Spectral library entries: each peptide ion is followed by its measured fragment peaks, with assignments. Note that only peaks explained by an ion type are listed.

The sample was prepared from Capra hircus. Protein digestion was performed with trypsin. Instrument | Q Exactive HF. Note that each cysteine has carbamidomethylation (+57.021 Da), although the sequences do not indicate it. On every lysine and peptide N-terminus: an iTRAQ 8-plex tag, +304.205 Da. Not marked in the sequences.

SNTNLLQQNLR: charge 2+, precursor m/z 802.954
101.071,10 <Imm-Q>;112.087,6 <Imm-R-NH3>;158.093,7 <y1-NH3>;175.119,45 <y1>
243.110,8 <internal QN>;288.207,7 <y2>;392.241,11 <b1>;402.244,9 <y3>
506.286,15 <b2>;641.341,9 <y5-NH3>;658.362,20 <y5>;721.383,25 <b4>
771.447,19 <y6>;834.458,23 <b5>;884.524,14 <y7>;947.537,14 <b6>
981.557,7 <y8-NH3>;998.571,15 <y8>;1099.616,14 <y9>;1213.672,32 <y10>
1300.697,100 <b9-NH3>
Reliability: 99%

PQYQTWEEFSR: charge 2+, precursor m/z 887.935
101.071,22 <Imm-Q>;102.055,14 <Imm-E>;112.087,26 <Imm-R-NH3>;136.076,44 <Imm-Y>
158.092,31 <y1-NH3>;159.092,27 <Imm-W>;175.119,87 <y1>;245.125,28 <y2-NH3>
262.151,32 <y2>;392.193,12 <y3-NH3>;409.220,77 <y3>;445.171,12 <internal WEE>
520.250,16 <y4-H2O>;521.242,8 <y4-NH3>;530.318,17 <b2>;538.263,69 <y4>
649.296,24 <y5-H2O>;667.301,58 <y5>;821.449,12 <b4>;853.382,71 <y6>
936.423,18 <y7-H2O>;954.438,45 <y7>;1064.482,15 <y8-H2O>;1065.474,22 <y8-NH3>
1227.553,13 <y9-H2O>;1245.554,100 <y9>;1356.581,19 <y10-NH3>;1373.615,12 <y10>
Reliability: 99%